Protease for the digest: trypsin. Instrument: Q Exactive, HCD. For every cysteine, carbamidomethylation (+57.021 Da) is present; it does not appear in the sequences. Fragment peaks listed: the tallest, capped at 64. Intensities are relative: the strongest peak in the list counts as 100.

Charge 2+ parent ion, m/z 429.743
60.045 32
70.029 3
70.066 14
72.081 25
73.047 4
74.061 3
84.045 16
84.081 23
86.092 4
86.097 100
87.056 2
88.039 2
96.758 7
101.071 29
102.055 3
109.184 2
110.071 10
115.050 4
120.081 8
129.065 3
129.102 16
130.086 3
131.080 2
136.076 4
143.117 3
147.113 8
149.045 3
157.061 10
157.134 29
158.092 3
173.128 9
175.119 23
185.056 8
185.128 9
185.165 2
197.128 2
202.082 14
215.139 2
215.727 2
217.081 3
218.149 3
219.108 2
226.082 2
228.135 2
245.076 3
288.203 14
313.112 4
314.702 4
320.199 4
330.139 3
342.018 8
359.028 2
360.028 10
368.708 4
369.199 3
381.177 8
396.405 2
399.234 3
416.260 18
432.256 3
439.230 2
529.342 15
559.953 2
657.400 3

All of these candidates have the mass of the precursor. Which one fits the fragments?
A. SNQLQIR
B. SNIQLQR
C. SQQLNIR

Option A: SNQLQIR. b and y ions matched to peaks: 7 for A, 4 for B and 2 for C.

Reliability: 99%
Assigned peaks: 175.119: y1, 288.203: y2, 416.260: y3, 529.342: y4, 657.400: y5, 202.082: b2, 330.139: b3, 158.092: y1-NH3, 399.234: y3-NH3, 185.056: b2-NH3, 313.112: b3-NH3, 60.045: a1, 84.045: imm. Q-NH3, 86.097: imm. L/I, 87.056: imm. N, 101.071: imm. Q